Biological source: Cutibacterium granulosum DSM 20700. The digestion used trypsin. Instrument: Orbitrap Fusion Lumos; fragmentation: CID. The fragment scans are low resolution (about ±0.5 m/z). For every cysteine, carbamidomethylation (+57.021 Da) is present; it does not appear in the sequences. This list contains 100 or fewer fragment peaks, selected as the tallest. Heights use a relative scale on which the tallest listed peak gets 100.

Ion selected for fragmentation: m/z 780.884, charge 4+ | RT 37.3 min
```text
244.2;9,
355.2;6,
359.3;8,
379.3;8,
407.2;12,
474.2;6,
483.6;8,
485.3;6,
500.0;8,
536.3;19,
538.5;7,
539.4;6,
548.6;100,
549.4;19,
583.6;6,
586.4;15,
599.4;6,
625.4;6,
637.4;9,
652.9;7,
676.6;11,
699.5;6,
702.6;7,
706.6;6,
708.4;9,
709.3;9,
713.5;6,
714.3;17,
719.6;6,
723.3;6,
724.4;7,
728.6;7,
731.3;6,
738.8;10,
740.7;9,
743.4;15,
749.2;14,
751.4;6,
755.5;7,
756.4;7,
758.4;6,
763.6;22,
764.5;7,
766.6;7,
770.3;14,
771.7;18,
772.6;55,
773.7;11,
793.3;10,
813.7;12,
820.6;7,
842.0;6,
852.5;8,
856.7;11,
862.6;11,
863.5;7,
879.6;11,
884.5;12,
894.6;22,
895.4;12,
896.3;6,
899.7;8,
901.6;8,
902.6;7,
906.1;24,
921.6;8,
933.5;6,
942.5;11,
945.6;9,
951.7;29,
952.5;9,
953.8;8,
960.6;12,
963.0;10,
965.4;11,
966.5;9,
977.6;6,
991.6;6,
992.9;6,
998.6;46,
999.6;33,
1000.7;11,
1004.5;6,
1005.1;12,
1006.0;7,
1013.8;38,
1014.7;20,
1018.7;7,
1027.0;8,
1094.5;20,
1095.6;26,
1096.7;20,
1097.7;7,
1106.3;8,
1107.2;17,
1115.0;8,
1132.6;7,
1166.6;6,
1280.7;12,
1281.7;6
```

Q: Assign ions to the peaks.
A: 244.2 is y2, 485.3 is y4, 586.4 is y5, 772.6 is y6, 901.6 is y7, 998.6 is y8, 1095.6 is y9, 548.6 is y9++, 856.7 is y15++, 743.4 is y20+++, 862.6 is y24+++, 407.2 is b4, 536.3 is b5, 637.4 is b6, 708.4 is b7, 894.6 is b9, 965.4 is b10, 1094.5 is b11, 1280.7 is b13, 963.0 is b19++, 1013.8 is b20++, 755.5 is y6-NH3, 884.5 is y7-NH3, 379.3 is a4, 773.7 is y6 M+1, 895.4 is b9 M+1, 999.6 is y8 M+1, 1096.7 is y9 M+1, 1281.7 is b13 M+1

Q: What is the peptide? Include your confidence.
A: GIVHETAADAEADEKSGKDTPPEWTIQPK [0.99]

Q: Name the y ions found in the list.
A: y2, y4, y5, y6, y7, y8, y9, y15, y20 and y24.

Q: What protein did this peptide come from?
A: Cupin (H641_01376, U1F2Q0), residues 124 to 152.

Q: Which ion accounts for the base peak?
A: The m/z 548.6 peak is y9++, meaning the last 9 residues (PPEWTIQPK), charge 2+.

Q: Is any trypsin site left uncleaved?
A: 2 skipped, after K15 and K18.